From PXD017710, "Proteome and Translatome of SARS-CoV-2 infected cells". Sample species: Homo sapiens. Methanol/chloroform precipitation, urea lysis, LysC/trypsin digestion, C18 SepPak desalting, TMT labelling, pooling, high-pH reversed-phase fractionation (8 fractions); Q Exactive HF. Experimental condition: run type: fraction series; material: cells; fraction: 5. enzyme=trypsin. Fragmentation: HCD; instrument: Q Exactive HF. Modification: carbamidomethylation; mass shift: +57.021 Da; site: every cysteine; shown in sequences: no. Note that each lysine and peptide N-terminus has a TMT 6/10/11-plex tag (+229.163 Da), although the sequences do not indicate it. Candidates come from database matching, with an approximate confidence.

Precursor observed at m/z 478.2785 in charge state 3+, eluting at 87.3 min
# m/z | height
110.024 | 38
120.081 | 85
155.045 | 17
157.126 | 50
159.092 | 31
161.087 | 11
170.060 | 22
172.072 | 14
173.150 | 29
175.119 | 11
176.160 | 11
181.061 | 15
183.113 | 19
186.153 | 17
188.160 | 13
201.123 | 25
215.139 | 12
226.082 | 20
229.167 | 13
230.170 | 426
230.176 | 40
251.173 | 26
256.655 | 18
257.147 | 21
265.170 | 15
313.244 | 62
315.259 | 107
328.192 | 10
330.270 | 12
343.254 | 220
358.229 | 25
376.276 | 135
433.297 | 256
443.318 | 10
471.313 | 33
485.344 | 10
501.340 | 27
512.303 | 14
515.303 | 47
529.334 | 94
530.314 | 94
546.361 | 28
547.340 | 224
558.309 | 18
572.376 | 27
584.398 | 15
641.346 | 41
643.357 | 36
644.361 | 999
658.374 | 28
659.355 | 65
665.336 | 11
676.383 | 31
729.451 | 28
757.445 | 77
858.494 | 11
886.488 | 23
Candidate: LWDLENGK, probability 0.99
Mods: only the fixed ones
Chemical formula: C60[13C]8H107N13[15N]2O18
Calculated monoisotopic mass: 1431.8128 Da
Mass error: +0.6 ppm
Matched intensity: 76%
Bonds covered: 7 of 7
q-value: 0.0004
Source protein: Superkiller complex protein 8 (SKIC8, Q9GZS3)
Position in protein: 90-97
Taxon: Homo sapiens
Neutral mass: 1431.814 Da
Interpreted peaks: immonium W at 159.09; NG internal at 172.07; whole tag at 230.17; a1 at 315.26; b1 at 343.25; y1 at 376.28; y2 at 433.30; a2 at 501.34; b2 at 529.33; y3-NH3 at 530.31; y3 at 547.34; b3 at 644.36; y4-H2O at 658.37; y4-NH3 at 659.36; y4 at 676.38; a4 at 729.45; b4 at 757.45; a5 at 858.49; b5 at 886.49